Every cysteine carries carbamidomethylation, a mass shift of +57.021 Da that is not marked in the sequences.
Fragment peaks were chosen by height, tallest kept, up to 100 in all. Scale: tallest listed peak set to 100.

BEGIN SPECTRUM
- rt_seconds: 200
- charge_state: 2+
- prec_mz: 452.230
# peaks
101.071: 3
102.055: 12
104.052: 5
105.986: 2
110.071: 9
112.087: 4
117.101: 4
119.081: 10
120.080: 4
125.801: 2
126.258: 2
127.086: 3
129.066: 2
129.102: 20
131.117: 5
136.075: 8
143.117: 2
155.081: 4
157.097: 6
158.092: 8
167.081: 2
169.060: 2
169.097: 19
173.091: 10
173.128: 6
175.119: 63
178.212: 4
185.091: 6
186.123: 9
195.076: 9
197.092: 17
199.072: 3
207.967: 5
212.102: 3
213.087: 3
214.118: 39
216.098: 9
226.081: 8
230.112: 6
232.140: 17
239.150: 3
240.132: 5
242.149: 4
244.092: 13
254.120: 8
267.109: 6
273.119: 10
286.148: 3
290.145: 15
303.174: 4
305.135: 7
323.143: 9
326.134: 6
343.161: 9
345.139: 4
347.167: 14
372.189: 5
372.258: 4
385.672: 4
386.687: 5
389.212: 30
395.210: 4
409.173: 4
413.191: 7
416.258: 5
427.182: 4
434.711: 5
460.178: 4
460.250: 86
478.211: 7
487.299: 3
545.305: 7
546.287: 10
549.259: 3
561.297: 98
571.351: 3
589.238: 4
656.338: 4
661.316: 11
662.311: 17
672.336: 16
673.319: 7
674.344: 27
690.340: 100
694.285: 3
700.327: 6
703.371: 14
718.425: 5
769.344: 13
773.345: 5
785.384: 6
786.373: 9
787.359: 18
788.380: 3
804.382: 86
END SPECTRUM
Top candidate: VNETAVDR
Reliability: confident
Formula: C36H62N12O15
Calculated mass: 902.4458 Da
Matched intensity: 62%
Bonds covered: 7 of 7
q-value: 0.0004
Matched peaks:
690.340,y6
561.297,y5
804.382,y7
460.250,y4
175.119,y1
214.118,b2
389.212,y3
787.359,y7-NH3
197.092,b2-NH3
672.336,y6-H2O
290.145,y2
244.092,internal NE
102.055,imm(E)
173.091,internal TA
273.119,y2-NH3
786.373,y7-H2O
343.161,b3
216.098,internal NE-CO
186.123,a2
158.092,y1-NH3
226.081,internal NE-H2O
673.319,y6-NH3
326.134,b3-NH3
372.189,y3-NH3
427.182,b4-NH3
112.087,imm(R-NH3)
345.139,internal NET
155.081,internal TA-H2O

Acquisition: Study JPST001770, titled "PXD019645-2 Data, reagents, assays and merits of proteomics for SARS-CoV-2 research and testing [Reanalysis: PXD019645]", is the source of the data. Proteolysis: trypsin. Acquisition instrument: Orbitrap Fusion Lumos.